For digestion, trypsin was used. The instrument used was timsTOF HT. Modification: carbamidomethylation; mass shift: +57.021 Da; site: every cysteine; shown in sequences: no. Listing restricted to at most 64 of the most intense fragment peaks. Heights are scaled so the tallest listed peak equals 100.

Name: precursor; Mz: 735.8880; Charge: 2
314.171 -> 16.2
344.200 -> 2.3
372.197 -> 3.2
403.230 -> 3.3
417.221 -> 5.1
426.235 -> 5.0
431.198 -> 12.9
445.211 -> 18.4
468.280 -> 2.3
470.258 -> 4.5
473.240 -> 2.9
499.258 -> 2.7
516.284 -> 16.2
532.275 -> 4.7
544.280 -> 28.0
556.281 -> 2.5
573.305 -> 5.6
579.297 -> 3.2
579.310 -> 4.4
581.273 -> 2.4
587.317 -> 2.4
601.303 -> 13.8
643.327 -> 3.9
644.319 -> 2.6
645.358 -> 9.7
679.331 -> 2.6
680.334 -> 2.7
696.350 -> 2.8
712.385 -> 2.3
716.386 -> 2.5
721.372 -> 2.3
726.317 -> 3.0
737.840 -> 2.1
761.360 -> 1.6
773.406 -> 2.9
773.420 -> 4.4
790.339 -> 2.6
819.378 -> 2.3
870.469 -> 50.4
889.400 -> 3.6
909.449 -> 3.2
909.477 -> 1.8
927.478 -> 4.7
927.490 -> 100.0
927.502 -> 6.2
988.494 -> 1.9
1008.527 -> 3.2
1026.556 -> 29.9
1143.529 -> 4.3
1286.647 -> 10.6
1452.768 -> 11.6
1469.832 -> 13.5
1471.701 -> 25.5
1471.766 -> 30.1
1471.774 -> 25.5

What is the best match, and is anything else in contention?
1. LAEMVGPGALEIDR: 0.99

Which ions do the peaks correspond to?
b3 314.171, y3 403.230, int. AEMV 431.198, b4 445.211, a5 516.284, y4 532.275, b5 544.280, a6 573.305, y11^2 579.297, b6 601.303, y5 645.358, y6 716.386, y7 773.420, y8 870.469, y9-18 909.477, y9 927.490, y10 1026.556, y12 1286.647